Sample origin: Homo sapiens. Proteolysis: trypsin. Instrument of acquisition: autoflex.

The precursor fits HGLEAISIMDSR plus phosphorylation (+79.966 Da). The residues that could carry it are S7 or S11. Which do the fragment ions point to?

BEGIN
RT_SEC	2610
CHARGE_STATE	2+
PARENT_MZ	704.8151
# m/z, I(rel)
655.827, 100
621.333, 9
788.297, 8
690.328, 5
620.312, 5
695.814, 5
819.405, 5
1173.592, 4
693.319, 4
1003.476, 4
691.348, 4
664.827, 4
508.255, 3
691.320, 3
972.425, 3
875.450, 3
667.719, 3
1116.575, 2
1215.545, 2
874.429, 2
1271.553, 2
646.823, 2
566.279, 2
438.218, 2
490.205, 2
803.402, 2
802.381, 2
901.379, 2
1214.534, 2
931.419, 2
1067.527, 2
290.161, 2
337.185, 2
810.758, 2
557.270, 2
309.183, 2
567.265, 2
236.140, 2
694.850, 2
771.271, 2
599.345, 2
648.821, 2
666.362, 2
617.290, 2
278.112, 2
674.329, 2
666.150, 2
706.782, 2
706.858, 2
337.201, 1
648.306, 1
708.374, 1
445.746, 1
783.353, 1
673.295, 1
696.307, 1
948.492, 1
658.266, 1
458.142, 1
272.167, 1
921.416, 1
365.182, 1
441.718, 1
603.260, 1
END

A modification at S11 accounts for b7 at 708.374 and b10 at 1067.527, whereas one at S7 does not. It is on S11, making the peptide HGLEAISIMDS(ph)R.

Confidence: confident, 98%
Annotation:
| m/z | ion |
|---|---|
| 655.83 | parent-H3PO4 2+ |
| 621.33 | b6 |
| 788.30 | y6 |
| 690.33 | y6-H3PO4 |
| 695.81 | parent-H2O 2+ |
| 1173.59 | y11-H3PO4 |
| 1003.48 | y9-H3PO4 |
| 508.26 | b5 |
| 972.43 | y8 |
| 1116.58 | y10-H3PO4 |
| 1215.55 | y10 isotope |
| 874.43 | y8-H3PO4 |
| 1271.55 | y11 |
| 490.21 | y4-H3PO4 |
| 803.40 | y7-H3PO4 |
| 901.38 | y7 |
| 1214.53 | y10 |
| 1067.53 | b10 |
| 290.16 | b3-H2O |
| 771.27 | y6-NH3 |
| 708.37 | b7 |
| 696.31 | parent-NH3 2+ |